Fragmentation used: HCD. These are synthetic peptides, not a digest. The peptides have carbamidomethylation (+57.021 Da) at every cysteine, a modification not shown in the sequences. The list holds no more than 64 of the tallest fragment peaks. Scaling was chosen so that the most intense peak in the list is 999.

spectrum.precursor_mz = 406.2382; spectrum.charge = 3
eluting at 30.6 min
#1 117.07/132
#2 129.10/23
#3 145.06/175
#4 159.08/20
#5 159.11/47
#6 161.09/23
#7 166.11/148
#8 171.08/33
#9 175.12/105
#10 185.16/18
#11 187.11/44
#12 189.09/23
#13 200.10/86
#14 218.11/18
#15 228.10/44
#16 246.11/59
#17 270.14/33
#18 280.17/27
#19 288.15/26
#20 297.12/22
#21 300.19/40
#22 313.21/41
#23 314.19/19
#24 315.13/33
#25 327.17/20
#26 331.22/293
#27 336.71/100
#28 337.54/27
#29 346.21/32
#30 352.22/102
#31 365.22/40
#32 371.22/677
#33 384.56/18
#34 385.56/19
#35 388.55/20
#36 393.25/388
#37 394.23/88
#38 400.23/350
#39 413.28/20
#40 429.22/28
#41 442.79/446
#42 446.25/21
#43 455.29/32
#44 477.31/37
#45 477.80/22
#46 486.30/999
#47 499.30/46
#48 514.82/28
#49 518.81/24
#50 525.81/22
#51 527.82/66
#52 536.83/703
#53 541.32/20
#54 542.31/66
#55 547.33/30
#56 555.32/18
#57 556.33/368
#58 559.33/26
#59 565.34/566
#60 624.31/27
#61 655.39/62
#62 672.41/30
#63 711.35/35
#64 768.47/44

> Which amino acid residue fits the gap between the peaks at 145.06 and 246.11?
With a residue mass of 101.05, threonine (T) matches the gap of 101.05.

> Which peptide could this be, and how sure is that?
SGTSVILLDRR - very strong

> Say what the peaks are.
486.30,y8++
536.83,y9++
565.34,y10++
442.79,y7++
393.25,y6++
556.33,y10-H2O++
400.23,precursor-H2O+++
331.22,y2
145.06,b2
166.11,y2++
117.07,a2
175.12,y1
336.71,y5++
542.31,y4-NH3
527.82,y9-H2O++
655.39,y5-NH3
246.11,b3
159.11,int SV-CO
187.11,int SV
768.47,y6-NH3
228.10,b3-H2O
313.21,y2-H2O
300.19,int SVI
315.13,b4-H2O
270.14,int TSV-H2O
171.08,int TS-H2O
455.29,int ILLD
672.41,y5
429.22,y3-NH3
280.17,y4++
288.15,int TSV
559.33,y4
161.09,int TS-CO
189.09,int TS
446.25,y3
541.32,y4-H2O
159.08,int GT
413.28,int SVIL
314.19,y2-NH3
218.11,a3

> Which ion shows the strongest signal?
The ion observed at m/z 486.30 is y8++. It represents the last 8 residues (SVILLDRR), charge 2+.

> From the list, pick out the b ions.
b2 and b3.

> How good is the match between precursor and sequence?
Theory gives m/z 406.2385; the error is then -0.6 ppm.